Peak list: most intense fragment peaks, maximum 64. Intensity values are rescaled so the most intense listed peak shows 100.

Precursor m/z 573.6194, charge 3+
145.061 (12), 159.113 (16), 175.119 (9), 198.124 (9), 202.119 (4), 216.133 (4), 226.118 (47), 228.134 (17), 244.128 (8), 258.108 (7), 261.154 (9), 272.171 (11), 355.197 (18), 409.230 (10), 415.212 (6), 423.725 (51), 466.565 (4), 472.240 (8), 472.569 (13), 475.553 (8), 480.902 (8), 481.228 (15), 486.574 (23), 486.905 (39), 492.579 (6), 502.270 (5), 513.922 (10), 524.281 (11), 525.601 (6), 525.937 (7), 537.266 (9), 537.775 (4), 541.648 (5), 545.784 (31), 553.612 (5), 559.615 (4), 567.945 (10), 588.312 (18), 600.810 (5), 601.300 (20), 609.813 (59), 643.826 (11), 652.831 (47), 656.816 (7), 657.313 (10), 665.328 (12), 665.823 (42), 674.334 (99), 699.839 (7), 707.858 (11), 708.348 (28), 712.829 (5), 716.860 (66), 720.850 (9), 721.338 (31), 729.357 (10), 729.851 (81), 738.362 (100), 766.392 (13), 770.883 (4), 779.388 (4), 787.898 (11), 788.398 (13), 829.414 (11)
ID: GSVQEQSR[Deamidated]HGSRHPR (90%)
Formula: C68H111N29O24 | Calculated monoisotopic mass: 1717.8357 Da | Precursor mass error: +0.4 ppm | Matched intensity: 62% | Backbone bonds with an ion: 11 of 14 | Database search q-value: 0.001 | Order not fixed by the main ion series: G1-S2, G10-R12
Identified fragments:
mz,ion
175.12,y1
272.17,y2
409.23,y3
355.20,y6++
423.73,y7++
502.27,y8++
545.78,y9++
609.81,y10++
674.33,y11++
738.36,y12++
492.58,y12+++
787.90,y13++
525.60,y13+++
145.06,b2
244.13,b3
829.41,y7-NH3
415.21,y7-NH3++
537.27,y9-NH3++
600.81,y10-H2O++
601.30,y10-NH3++
665.33,y11-H2O++
665.82,y11-NH3++
729.36,y12-H2O++
729.85,y12-NH3++
779.39,y13-NH3++
226.12,b3-H2O
216.13,a3
567.95,precursor-NH3+++
228.13,internal VQ
258.11,internal QE
525.94,y13+++ 13C
788.40,y13++ 13C

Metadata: Species of origin: Homo sapiens. Sample details: material: healthy skin; clinical group: healthy volunteer. Protein digestion was performed with trypsin. The mass spectrometer used was Q Exactive, with HCD as the fragmentation method.